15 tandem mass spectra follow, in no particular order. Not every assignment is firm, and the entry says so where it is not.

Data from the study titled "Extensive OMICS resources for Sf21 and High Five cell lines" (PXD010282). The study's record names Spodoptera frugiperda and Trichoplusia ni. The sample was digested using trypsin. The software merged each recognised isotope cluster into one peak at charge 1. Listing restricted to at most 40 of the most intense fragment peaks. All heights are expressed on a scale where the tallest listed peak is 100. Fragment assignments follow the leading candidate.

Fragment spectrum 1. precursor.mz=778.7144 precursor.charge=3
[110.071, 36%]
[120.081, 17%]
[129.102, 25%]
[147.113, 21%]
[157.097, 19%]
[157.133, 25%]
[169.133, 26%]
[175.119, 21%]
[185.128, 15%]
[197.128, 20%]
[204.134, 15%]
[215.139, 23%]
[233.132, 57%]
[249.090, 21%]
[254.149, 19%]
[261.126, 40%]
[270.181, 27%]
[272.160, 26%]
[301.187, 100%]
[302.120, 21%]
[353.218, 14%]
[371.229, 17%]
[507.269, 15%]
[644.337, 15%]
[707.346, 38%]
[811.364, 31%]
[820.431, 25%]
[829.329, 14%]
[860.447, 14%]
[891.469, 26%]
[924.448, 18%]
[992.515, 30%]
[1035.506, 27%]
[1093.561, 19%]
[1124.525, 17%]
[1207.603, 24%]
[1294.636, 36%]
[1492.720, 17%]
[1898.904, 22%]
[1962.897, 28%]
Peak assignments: 147.11 -> y1, 204.13 -> y2, 301.19 -> y3, 644.34 -> y7, 1035.51 -> y10, 1962.90 -> y19, 157.10 -> b2, 270.18 -> b3, 371.23 -> b4, 1898.90 -> y19-CH4SO, 353.22 -> b4-H2O, 129.10 -> a2, 254.15 -> int(GLT-H2O), 272.16 -> int(GLT), 110.07 -> immonium H
Best match: VGLTPGMM(+15.99)ASTHVYDISAANPGK picked at isotope +1
Probability: 45%
Other contenders: VGLTPGM(+15.99)MASTHVYDISAANPGK picked at isotope +1, 35%; VGLTP(+15.99)GMMASTHVYDISAANPGK picked at isotope +1, 5%
The fragments leave the site open.
Precursor neutral mass: 2333.121 Da (M+1 peak)

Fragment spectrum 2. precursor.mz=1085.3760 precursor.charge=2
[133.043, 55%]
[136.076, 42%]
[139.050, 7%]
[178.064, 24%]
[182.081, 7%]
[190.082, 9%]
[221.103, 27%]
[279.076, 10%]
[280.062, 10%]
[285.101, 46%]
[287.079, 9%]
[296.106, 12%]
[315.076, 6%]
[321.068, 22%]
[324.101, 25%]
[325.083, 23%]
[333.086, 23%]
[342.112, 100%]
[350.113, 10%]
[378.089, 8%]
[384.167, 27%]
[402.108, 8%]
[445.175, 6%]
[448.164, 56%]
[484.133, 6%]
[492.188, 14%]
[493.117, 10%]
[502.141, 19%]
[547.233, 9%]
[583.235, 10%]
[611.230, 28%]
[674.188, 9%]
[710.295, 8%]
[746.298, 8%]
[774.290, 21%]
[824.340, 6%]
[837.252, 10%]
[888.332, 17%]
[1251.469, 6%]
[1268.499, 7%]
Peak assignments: 182.08 -> y1, 342.11 -> y2, 502.14 -> y3, 674.19 -> y5, 837.25 -> y6, 285.10 -> b2, 448.16 -> b3, 611.23 -> b4, 774.29 -> b5, 888.33 -> b6, 324.10 -> y2-H2O, 484.13 -> y3-H2O, 221.10 -> b2-CH4SO, 384.17 -> b3-CH4SO, 547.23 -> b4-CH4SO, 710.30 -> b5-CH4SO, 824.34 -> b6-CH4SO, 1268.50 -> b10-CH4SO, 583.24 -> a4, 746.30 -> a5, 321.07 -> int(C(+57.02)C(+57.02)), 333.09 -> int(N(+0.98)GC(+57.02)), 378.09 -> int(GC(+57.02)C(+57.02)), 493.12 -> int(N(+0.98)GC(+57.02)C(+57.02)), 133.04 -> immonium C(cam), 136.08 -> immonium Y
Best match: M(+15.99)HYYYNTNNDYN(+0.98)GC(+57.02)C(+57.02)Y picked at isotope +1
Probability: 90%
Other contenders: none found
Theoretical neutral mass: 2167.7346 Da | Precursor neutral mass: 2168.737 Da (M+1 peak)

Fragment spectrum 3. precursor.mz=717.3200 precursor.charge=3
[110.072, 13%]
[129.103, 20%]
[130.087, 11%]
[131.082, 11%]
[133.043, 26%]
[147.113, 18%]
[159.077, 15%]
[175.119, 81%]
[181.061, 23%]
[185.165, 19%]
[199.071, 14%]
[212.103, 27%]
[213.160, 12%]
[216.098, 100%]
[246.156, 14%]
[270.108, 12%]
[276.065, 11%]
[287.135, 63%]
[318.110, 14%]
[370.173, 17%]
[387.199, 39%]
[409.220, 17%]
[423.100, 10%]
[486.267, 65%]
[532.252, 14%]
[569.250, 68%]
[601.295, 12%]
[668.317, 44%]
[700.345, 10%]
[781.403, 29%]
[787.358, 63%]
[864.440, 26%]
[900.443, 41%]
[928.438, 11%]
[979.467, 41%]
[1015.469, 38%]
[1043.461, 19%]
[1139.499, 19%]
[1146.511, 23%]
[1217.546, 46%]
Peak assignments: 175.12 -> y1, 246.16 -> y2, 409.22 -> y3, 569.25 -> y4, 668.32 -> y5, 781.40 -> y6, 928.44 -> y7, 1043.46 -> y8, 864.44 -> y7-CH4SO, 979.47 -> y8-CH4SO, 1139.50 -> y9-CH4SO, 212.10 -> b3-H2O, 423.10 -> int(C(+57.02)DM(+15.99)), 133.04 -> immonium C(cam)
Best match: TAGLEDKASAC(+57.02)DM(+15.99)LVC(+57.02)YAR picked at isotope +3
Probability: 90%
Other contenders: none found
Theoretical neutral mass: 2145.9493 Da | Precursor neutral mass: 2148.938 Da (M+3 peak)

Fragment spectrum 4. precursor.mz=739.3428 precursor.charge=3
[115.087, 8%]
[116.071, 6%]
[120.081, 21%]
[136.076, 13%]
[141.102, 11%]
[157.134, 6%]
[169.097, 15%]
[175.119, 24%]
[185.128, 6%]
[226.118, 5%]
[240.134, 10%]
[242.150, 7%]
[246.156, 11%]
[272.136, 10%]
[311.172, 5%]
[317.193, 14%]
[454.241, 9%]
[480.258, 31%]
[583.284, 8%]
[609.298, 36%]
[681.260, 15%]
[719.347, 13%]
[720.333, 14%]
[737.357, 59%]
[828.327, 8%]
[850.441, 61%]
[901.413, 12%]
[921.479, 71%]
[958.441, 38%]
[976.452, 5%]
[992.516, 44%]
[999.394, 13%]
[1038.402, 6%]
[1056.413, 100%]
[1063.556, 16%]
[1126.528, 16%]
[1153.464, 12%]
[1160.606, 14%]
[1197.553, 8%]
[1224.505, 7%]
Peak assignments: 175.12 -> y1, 246.16 -> y2, 317.19 -> y3, 480.26 -> y4, 609.30 -> y5, 737.36 -> y6, 850.44 -> y7, 921.48 -> y8, 992.52 -> y9, 1063.56 -> y10, 1160.61 -> y11, 272.14 -> b2, 681.26 -> b5, 828.33 -> b6, 999.39 -> b9, 1056.41 -> b10, 1153.46 -> b11, 1224.51 -> b12, 719.35 -> y6-H2O, 720.33 -> y6-NH3, 454.24 -> b4-H3PO4, 583.28 -> b5-H3PO4, 901.41 -> b9-H3PO4, 958.44 -> b10-H3PO4, 1038.40 -> b10-H2O, 1126.53 -> b12-H3PO4, 141.10 -> int(PA-CO), 157.13 -> int(AL-CO), 169.10 -> int(PA), 185.13 -> int(AL), 226.12 -> int(GPA), 240.13 -> int(PAA), 242.15 -> int(LQ), 311.17 -> int(PAAA), 120.08 -> immonium F, 136.08 -> immonium Y
Best match: RDS(+79.97)LEFGGGGPAAALQEYAAR
Probability: 98%
Other contenders: none found
Theoretical neutral mass: 2215.0059 Da | Precursor neutral mass: 2215.007 Da

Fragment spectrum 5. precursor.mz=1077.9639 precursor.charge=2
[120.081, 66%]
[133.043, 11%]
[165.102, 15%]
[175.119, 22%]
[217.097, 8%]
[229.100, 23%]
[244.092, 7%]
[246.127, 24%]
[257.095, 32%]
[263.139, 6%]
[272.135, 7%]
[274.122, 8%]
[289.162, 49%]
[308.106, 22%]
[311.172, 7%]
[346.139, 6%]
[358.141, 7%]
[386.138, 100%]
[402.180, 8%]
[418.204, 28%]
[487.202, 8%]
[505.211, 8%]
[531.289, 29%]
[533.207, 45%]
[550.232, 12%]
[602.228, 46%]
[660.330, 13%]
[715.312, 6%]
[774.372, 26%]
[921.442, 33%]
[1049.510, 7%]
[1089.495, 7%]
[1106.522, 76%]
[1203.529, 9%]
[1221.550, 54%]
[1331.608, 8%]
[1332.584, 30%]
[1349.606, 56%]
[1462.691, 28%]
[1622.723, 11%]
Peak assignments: 175.12 -> y1, 289.16 -> y2, 418.20 -> y3, 531.29 -> y4, 660.33 -> y5, 774.37 -> y6, 921.44 -> y7, 1049.51 -> y8, 1106.52 -> y9, 1221.55 -> y10, 1349.61 -> y11, 1462.69 -> y12, 1622.72 -> y13, 257.10 -> b2, 386.14 -> b3, 533.21 -> b4, 272.14 -> y2-NH3, 1089.50 -> y9-NH3, 1203.53 -> y10-H2O, 1331.61 -> y11-H2O, 1332.58 -> y11-NH3, 229.10 -> a2, 358.14 -> a3, 505.21 -> a4, 244.09 -> int(QD), 246.13 -> int(C(+57.02)I-CO), 274.12 -> int(C(+57.02)I), 308.11 -> int(FC(+57.02)), 402.18 -> int(C(+57.02)IQ), 550.23 -> int(LEFC(+57.02)), 120.08 -> immonium F, 133.04 -> immonium C(cam)
Best match: C(+39.99)LEFC(+57.02)IQDGQFNELENR
Probability: 75%
Other contenders: another sequence or form, 25%
Precursor neutral mass: 2153.913 Da

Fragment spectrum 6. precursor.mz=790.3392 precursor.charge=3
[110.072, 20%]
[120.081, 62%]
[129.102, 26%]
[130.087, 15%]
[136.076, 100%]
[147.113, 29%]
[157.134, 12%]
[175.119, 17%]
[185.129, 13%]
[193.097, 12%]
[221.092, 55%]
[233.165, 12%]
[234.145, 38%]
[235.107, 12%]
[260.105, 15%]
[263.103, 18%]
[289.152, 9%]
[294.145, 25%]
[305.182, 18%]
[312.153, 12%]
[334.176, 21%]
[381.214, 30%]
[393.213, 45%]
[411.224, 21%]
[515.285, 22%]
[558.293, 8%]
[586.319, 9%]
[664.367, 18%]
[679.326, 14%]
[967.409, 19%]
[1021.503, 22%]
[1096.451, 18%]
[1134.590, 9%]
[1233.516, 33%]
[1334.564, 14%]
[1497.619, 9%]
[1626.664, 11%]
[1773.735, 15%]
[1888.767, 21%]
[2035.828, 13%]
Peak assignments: 147.11 -> y1, 234.15 -> y2, 305.18 -> y3, 679.33 -> y7, 967.41 -> y9, 1096.45 -> y10, 1233.52 -> y11, 1334.56 -> y12, 1497.62 -> y13, 1626.66 -> y14, 1773.74 -> y15, 1888.77 -> y16, 2035.83 -> y17, 221.09 -> b2, 334.18 -> b3, 129.10 -> y1-H2O, 130.09 -> y1-NH3, 193.10 -> a2, 235.11 -> int(FD-CO), 263.10 -> int(FD), 110.07 -> immonium H, 120.08 -> immonium F, 136.08 -> immonium Y
Best match: YGLFDFEYTHQ(+0.98)C(+57.02)QGTSEASK
Probability: 95%
Other contenders: none found
Theoretical neutral mass: 2367.9954 Da | Precursor neutral mass: 2367.996 Da

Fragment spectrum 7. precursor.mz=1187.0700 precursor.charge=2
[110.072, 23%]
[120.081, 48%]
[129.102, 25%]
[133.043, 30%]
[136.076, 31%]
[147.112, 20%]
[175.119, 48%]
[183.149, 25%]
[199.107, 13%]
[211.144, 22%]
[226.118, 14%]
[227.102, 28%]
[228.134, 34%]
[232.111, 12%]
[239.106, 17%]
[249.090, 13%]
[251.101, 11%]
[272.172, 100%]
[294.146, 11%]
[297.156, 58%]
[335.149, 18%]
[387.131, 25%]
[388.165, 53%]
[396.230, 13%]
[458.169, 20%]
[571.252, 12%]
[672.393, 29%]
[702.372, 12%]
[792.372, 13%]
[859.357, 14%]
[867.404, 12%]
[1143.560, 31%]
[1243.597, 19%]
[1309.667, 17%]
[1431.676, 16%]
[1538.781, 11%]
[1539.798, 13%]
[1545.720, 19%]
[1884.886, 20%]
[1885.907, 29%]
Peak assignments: 175.12 -> y1, 859.36 -> y7, 1243.60 -> y11, 1431.68 -> y13, 1545.72 -> y14, 1884.89 -> y17, 228.13 -> b2, 388.17 -> b3, 133.04 -> immonium C(cam), 136.08 -> immonium Y
Best match: LNC(+57.02)VPELNSTGTLLSEMSYSR picked at isotope +2
Probability: 90%
Other contenders: none found
Theoretical neutral mass: 2370.1195 Da | Precursor neutral mass: 2372.125 Da (M+2 peak)

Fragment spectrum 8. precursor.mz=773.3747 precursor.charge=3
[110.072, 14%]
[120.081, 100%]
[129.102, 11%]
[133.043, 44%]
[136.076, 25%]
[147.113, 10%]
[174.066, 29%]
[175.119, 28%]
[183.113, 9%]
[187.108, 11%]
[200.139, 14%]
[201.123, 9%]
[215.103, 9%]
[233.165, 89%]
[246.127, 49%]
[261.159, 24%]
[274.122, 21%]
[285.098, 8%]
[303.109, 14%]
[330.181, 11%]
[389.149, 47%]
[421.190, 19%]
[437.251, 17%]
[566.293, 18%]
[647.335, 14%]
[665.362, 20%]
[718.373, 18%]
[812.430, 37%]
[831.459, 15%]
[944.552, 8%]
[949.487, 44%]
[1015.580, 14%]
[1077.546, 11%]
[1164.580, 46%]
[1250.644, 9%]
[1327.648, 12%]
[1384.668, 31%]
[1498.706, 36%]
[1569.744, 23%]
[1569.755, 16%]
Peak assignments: 175.12 -> y1, 437.25 -> y3, 566.29 -> y4, 665.36 -> y5, 812.43 -> y6, 949.49 -> y7, 1077.55 -> y8, 1164.58 -> y9, 1327.65 -> y10, 1384.67 -> y11, 1498.71 -> y12, 1569.74 -> y13, 261.16 -> b2, 421.19 -> b3, 233.17 -> a2, 187.11 -> int(DV-CO), 215.10 -> int(DV), 246.13 -> int(IC(+57.02)-CO), 274.12 -> int(IC(+57.02)), 389.15 -> int(C(+57.02)LD), 110.07 -> immonium H, 120.08 -> immonium F, 133.04 -> immonium C(cam), 136.08 -> immonium Y
Best match: FIC(+57.02)LDVANGYSQHFVEYVR picked at isotope +1
Probability: 99%
Other contenders: none found
Theoretical neutral mass: 2316.0997 Da | Precursor neutral mass: 2317.102 Da (M+1 peak)

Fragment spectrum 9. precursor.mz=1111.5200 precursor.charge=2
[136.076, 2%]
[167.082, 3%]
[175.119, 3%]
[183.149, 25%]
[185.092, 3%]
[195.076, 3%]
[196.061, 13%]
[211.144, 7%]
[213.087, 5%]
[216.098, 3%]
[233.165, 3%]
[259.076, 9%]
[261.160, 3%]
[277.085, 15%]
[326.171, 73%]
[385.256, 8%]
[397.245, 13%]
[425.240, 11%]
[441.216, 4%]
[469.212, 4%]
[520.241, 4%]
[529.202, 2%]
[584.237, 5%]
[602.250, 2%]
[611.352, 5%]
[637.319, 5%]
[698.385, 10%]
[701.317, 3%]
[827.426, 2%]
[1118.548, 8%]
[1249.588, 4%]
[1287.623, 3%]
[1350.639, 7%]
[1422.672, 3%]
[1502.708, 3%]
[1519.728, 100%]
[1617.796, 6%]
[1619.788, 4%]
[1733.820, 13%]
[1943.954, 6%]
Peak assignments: 175.12 -> y1, 385.26 -> y3, 611.35 -> y5, 698.39 -> y6, 827.43 -> y7, 1118.55 -> y9, 1249.59 -> y10, 1350.64 -> y11, 1617.80 -> y14, 277.09 -> b2, 602.25 -> b5, 701.32 -> b6, 213.09 -> b2-CH4SO, 259.08 -> b2-H2O, 469.21 -> b4-H2O, 584.24 -> b5-H2O, 637.32 -> b6-CH4SO, 326.17 -> int(PID), 425.24 -> int(PIDV), 136.08 -> immonium Y
Best match: EM(+15.99)PIDVPATMYQESPEPLR picked at isotope +3
Probability: 85%
Other contenders: EM(+15.99)PIDVPATMYQ(+0.98)ESPEPLR picked at isotope +2, 5%
The 1 Da shift has two readings: isotope or deamidation.
Theoretical neutral mass: 2218.0286 Da | Precursor neutral mass: 2221.025 Da (M+3 peak)

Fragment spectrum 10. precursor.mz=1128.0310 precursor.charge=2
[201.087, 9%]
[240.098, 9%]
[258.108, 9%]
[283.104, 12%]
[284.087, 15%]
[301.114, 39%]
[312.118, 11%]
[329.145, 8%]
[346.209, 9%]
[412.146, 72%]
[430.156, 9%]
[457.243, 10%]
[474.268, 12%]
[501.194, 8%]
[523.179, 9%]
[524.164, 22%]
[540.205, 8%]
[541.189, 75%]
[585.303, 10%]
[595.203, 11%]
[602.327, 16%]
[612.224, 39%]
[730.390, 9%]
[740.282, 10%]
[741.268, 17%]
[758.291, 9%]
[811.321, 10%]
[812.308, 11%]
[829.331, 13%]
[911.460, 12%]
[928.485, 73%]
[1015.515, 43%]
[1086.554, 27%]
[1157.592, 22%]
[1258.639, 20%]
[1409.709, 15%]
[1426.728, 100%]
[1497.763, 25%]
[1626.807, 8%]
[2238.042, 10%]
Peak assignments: 346.21 -> y3, 474.27 -> y4, 602.33 -> y5, 730.39 -> y6, 928.49 -> y8, 1015.52 -> y9, 1086.55 -> y10, 1157.59 -> y11, 1258.64 -> y12, 1426.73 -> y14, 1497.76 -> y15, 1626.81 -> y16, 457.24 -> y4-NH3, 585.30 -> y5-NH3, 911.46 -> y8-NH3, 1409.71 -> y14-NH3, 283.10 -> b3-NH3, 540.21 -> b5-NH3, 740.28 -> b7-NH3, 811.32 -> b8-NH3, 201.09 -> int(EA), 240.10 -> int(QE-H2O), 258.11 -> int(QE), 329.15 -> int(QEA)
Best match: QNGQEAEAPATAASPTQQQQAK picked at isotope +1
Probability: 90%
Other contenders: none found
Theoretical neutral mass: 2253.0622 Da | Precursor neutral mass: 2254.047 Da (M+1 peak)

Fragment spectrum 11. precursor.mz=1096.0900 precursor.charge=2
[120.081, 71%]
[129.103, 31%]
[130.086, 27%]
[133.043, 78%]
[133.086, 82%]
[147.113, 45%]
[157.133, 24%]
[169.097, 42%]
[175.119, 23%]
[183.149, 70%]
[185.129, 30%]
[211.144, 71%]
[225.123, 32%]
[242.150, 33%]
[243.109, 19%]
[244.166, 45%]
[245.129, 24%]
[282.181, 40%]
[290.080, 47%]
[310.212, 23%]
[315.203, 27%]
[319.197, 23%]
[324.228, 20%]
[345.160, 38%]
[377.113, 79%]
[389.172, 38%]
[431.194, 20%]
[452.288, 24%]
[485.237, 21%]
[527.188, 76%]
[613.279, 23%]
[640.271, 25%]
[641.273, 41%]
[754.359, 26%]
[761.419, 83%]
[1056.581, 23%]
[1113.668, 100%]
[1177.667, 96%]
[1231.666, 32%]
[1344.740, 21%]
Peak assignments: 147.11 -> y1, 319.20 -> y3, 1177.67 -> y10, 185.13 -> b2, 345.16 -> b3, 129.10 -> y1-H2O, 130.09 -> y1-NH3, 1113.67 -> y10-CH4SO, 640.27 -> b6-H2O, 157.13 -> a2, 324.23 -> int(PIL), 377.11 -> int(C(+57.02)ES), 452.29 -> int(PILQ), 120.08 -> immonium F, 133.04 -> immonium C(cam), 641.27 -> b6-H2O 13C
Best match: ALC(+57.02)ESPILQPFLM(+15.99)QLLTAK picked at isotope +2
Probability: 55%
Other contenders: another sequence or form, 45%
Precursor neutral mass: 2190.165 Da (M+2 peak)

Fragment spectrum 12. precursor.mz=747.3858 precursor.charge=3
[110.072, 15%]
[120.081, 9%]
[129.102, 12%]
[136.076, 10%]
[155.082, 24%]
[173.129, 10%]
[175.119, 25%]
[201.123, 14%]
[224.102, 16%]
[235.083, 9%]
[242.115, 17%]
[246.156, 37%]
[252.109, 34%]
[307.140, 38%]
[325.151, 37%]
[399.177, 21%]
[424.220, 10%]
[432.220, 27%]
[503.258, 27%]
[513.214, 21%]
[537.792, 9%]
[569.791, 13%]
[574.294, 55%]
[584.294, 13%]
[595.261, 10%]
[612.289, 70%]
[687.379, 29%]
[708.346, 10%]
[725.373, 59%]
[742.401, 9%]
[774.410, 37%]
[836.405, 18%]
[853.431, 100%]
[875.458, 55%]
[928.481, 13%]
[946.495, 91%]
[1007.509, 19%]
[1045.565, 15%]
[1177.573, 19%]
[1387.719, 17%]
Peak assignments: 175.12 -> y1, 246.16 -> y2, 432.22 -> y4, 503.26 -> y5, 574.29 -> y6, 687.38 -> y7, 774.41 -> y8, 875.46 -> y9, 946.50 -> y10, 1045.57 -> y11, 1387.72 -> y15, 252.11 -> b2, 399.18 -> b3, 612.29 -> b5, 725.37 -> b6, 853.43 -> b7, 1007.51 -> b9, 928.48 -> y10-H2O, 235.08 -> b2-NH3, 595.26 -> b5-NH3, 708.35 -> b6-NH3, 836.41 -> b7-NH3, 1177.57 -> b11-H2O, 584.29 -> a5, 155.08 -> int(PG), 173.13 -> int(TV-CO), 201.12 -> int(TV), 224.10 -> int(PGS-H2O), 242.12 -> int(PGS), 110.07 -> immonium H, 120.08 -> immonium F
Best match: NHFNVIQPGSTVATSLAAGEAR
Probability: 99%
Other contenders: none found
Theoretical neutral mass: 2239.1345 Da | Precursor neutral mass: 2239.136 Da

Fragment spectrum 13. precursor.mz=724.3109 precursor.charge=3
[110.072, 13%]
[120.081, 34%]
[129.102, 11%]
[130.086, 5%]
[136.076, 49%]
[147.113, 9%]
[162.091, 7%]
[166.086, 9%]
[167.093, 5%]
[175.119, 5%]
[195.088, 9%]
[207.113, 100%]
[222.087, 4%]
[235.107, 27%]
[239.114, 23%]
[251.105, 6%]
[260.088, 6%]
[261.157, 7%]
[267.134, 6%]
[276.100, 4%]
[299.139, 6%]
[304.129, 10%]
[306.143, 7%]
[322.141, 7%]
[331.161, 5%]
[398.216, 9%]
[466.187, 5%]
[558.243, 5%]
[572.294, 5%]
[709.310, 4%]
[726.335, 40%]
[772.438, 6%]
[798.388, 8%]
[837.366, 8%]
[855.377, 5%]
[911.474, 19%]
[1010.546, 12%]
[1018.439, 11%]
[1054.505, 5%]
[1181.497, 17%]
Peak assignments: 147.11 -> y1, 261.16 -> y2, 398.22 -> y3, 558.24 -> y4, 726.34 -> y6, 855.38 -> y7, 1018.44 -> y8, 1181.50 -> y9, 235.11 -> b2, 322.14 -> b3, 129.10 -> y1-H2O, 130.09 -> y1-NH3, 709.31 -> y6-NH3, 837.37 -> y7-H2O, 304.13 -> b3-H2O, 207.11 -> a2, 251.11 -> int(YS), 260.09 -> int(SN(+0.98)G), 466.19 -> int(PAC(+57.02)H), 110.07 -> immonium H, 120.08 -> immonium F, 136.08 -> immonium Y
Best match: SFSFYSN(+0.98)GVYYEPAC(+57.02)HNK
Probability: 90%
Other contenders: none found
Theoretical neutral mass: 2169.9102 Da | Precursor neutral mass: 2169.911 Da

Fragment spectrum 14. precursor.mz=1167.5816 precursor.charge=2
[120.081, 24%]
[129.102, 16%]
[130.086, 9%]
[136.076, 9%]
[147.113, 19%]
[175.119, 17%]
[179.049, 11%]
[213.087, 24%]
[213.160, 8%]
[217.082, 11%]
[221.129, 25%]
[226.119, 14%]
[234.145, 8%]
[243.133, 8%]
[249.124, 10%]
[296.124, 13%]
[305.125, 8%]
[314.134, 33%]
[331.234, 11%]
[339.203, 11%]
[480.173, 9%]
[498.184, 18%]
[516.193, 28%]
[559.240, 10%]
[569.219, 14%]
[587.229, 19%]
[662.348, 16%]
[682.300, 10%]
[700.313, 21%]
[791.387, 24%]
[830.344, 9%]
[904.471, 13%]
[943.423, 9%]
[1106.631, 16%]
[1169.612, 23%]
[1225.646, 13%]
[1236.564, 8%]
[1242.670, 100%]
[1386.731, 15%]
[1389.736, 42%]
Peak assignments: 147.11 -> y1, 331.23 -> y3, 1386.73 -> y13, 559.24 -> b5, 129.10 -> y1-H2O, 130.09 -> y1-NH3
Best match: IDTDNWLSPDTC(+57.02)GGIELIALK picked at isotope +3
Probability: 60%
Other contenders: another sequence or form, 40%
Precursor neutral mass: 2333.149 Da (M+3 peak)

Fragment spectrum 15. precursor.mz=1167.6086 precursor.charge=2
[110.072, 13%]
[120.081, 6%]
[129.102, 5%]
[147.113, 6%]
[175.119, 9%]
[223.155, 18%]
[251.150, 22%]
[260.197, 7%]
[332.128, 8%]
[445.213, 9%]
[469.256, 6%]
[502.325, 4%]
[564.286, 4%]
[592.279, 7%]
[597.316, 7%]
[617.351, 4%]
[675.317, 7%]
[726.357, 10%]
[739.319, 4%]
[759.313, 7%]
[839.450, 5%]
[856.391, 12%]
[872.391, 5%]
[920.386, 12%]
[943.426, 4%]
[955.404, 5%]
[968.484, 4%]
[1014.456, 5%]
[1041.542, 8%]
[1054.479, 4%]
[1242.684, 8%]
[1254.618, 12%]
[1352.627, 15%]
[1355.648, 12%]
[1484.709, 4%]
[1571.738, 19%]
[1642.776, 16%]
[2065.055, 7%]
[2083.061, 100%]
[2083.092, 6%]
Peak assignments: 147.11 -> y1, 260.20 -> y2, 502.33 -> y4, 617.35 -> y5, 1041.54 -> y19²⁺, 251.15 -> b2, 129.10 -> y1-H2O, 223.16 -> a2, 110.07 -> immonium H
Best match: HLPPDTTENAEVINAIDEIIK picked at isotope +2
Probability: 90%
Other contenders: none found
Theoretical neutral mass: 2331.1958 Da | Precursor neutral mass: 2333.203 Da (M+2 peak)